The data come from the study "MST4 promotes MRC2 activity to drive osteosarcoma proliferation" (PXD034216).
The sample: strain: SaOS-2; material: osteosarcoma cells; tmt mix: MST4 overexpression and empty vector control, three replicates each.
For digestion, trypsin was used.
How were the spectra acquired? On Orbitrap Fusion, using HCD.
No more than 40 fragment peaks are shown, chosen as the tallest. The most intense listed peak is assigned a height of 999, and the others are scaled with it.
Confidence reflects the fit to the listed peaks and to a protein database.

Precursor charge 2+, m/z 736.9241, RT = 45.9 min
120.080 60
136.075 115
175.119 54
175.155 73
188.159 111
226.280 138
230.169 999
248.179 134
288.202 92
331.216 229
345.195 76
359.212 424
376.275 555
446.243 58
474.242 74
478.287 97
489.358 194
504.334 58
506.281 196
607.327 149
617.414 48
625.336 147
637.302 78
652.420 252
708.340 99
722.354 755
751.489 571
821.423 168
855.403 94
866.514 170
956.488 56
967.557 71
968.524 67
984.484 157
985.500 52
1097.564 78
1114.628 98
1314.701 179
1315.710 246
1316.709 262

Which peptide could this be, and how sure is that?
[TMT6plex]-EFTN[Deamidated]VYIK[TMT6plex] (prob. 0.99)

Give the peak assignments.
120.080: Imm-F; 136.075: Imm-Y; 230.169: intact tag; 331.216: a1; 359.212: b1; 376.275: y1; 478.287: a2; 489.358: y2; 506.281: b2; 607.327: b3; 652.420: y3; 722.354: b4; 751.489: y4; 821.423: b5; 866.514: y5; 956.488: a6; 967.557: y6; 984.484: b6; 1097.564: b7; 1114.628: y7

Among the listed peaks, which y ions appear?
y1, y2, y3, y4, y5, y6 and y7.

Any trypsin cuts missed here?
None.

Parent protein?
Polyadenylate-binding protein 1 (PABPC1, P11940), residues 189 to 196; number of other genes with the same peptide: 2.

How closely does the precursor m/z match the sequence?
The m/z should be 736.9237 in theory, so the error is +0.6 ppm.